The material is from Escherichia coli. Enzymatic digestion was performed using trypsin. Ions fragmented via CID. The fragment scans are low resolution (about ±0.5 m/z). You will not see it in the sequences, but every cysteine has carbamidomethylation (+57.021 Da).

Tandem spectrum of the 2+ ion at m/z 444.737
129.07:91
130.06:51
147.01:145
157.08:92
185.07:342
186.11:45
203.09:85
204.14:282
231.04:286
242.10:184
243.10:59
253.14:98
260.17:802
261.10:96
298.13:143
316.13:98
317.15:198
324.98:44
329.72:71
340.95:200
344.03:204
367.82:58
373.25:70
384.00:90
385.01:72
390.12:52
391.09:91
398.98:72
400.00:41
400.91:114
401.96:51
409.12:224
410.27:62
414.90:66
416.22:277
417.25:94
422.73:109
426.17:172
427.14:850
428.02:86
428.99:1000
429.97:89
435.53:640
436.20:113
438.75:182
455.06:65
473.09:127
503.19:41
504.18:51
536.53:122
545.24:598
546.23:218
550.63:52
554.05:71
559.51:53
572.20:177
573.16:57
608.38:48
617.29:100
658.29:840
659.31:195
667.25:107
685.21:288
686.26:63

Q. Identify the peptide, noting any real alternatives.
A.
* DDLEVIGK: 99%

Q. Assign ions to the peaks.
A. 147.01 (y_1+), 204.14 (y_2+), 317.15 (y_3+), 416.22 (y_4+), 545.24 (y_5+), 658.29 (y_6+), 329.72 (y_6++), 231.04 (b_2+), 344.03 (b_3+), 473.09 (b_4+), 572.20 (b_5+), 685.21 (b_6+), 129.07 (y_1-H2O+), 455.06 (b_4-H2O+), 667.25 (b_6-H2O+), 316.13 (a_3+), 435.53 (precursor-H2O++), 417.25 (y_4+ isotope), 546.23 (y_5+ isotope), 573.16 (b_5+ isotope), 659.31 (y_6+ isotope), 686.26 (b_6+ isotope)

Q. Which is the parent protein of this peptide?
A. Probable hypoxanthine oxidase XdhD (xdhD, Q8XD64), residues 167 to 174.